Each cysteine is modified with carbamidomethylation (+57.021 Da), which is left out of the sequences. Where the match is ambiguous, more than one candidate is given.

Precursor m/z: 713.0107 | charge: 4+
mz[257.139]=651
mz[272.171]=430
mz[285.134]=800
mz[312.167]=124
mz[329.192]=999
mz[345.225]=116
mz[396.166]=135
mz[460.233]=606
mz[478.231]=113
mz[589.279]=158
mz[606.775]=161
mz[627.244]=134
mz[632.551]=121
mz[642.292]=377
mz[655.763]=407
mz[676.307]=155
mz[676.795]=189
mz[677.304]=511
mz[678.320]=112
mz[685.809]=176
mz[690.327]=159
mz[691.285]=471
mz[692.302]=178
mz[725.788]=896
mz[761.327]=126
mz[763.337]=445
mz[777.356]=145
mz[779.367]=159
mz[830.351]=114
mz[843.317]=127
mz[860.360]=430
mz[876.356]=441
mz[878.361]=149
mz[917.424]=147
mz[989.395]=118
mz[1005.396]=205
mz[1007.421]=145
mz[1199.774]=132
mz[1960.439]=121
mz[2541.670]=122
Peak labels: [(272.171, "y2"), (329.192, "y3"), (460.233, "y4"), (589.279, "y5"), (676.307, "y6"), (763.337, "y7"), (878.361, "y8"), (1007.421, "y9"), (285.134, "b2"), (627.244, "b11²⁺"), (655.763, "b12²⁺"), (691.285, "b13²⁺"), (312.167, "y3-NH3"), (860.360, "y8-H2O"), (989.395, "y9-H2O"), (396.166, "b3-H2O"), (478.231, "b9-H3PO4²⁺"), (606.775, "b12-H3PO4²⁺"), (642.292, "b13-H3PO4²⁺"), (725.788, "b14-H3PO4²⁺"), (257.139, "a2")]
Best hit: HFES(ph)TGRASAEGAS(ph)M(ox)M(ox)EDSSEMGPR - 0.40; or HFESTGRAS(ph)AEGAS(ph)M(ox)M(ox)EDSSEMGPR - 0.35; or HFEST(ph)GRASAEGAS(ph)M(ox)M(ox)EDSSEMGPR - 0.15
The doubt is over which residue is modified.
Neutral mass: 2848.014 Da

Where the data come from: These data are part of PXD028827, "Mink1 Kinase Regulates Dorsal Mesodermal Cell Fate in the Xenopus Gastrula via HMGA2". The sample is from Xenopus tropicalis. Sample conditions: material: whole embryo lysate, soluble fraction; genotype: wild type; treatment: uninjected control; time: stage 12. Data acquired on LTQ Orbitrap Elite.